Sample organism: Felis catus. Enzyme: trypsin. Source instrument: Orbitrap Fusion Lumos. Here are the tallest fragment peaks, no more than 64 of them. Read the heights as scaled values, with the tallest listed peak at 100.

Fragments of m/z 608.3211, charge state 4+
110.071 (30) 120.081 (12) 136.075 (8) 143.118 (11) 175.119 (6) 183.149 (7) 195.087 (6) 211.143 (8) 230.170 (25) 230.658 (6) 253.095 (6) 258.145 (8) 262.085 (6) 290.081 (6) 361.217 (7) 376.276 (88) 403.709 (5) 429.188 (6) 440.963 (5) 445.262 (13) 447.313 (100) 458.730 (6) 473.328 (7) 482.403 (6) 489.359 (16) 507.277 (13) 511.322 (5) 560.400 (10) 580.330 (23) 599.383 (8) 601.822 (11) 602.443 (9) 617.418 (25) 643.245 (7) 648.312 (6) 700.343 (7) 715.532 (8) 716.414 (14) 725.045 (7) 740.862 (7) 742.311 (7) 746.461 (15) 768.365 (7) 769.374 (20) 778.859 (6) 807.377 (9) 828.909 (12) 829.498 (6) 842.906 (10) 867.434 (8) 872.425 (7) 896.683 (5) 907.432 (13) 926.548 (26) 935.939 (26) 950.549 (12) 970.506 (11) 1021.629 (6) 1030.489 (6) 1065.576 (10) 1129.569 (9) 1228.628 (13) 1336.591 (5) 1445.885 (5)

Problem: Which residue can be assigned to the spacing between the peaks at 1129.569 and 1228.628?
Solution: Between the peaks lies a gap of 99.059, matching valine (V), for which the residue mass is 99.068.

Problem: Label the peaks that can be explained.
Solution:
- y1 +K(tmt), 376.276
- y2 +A, 447.313
- y3 +L, 560.400
- y4 +G, 617.418
- y5 +E, 746.461
- y7 +GF, 950.549
- y8 +D, 1065.576
- y9^2+ +H, 601.822
- y18^3+, 725.045
- b3 +SGI, 258.145
- b8, 768.365
- b9 +V, 867.434
- b10 +Y, 1030.489
- b11 +V, 1129.569
- b12 +V, 1228.628
- b14^2+ +HD, 740.862
- b15^2+ +G, 769.374
- b16^2+ +F, 842.906
- b17^2+ +E, 907.432
- b18^2+ +G, 935.939
- y16-H2O^2+, 970.506
- GH internal, 195.087
- HD internal, 253.095
- H immonium, 110.071
- F immonium, 120.081
- Y immonium, 136.075
- intact tag, 230.170

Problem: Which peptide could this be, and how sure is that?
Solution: SGISQGHTVYVVHDGFEGLAK(tmt)
Confidence: secure

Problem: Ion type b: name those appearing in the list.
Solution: b3, b8, b9, b10, b11, b12, b14, b15, b16, b17 and b18.

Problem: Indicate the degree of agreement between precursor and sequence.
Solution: The expected m/z is 608.3208, making the error +0.4 ppm.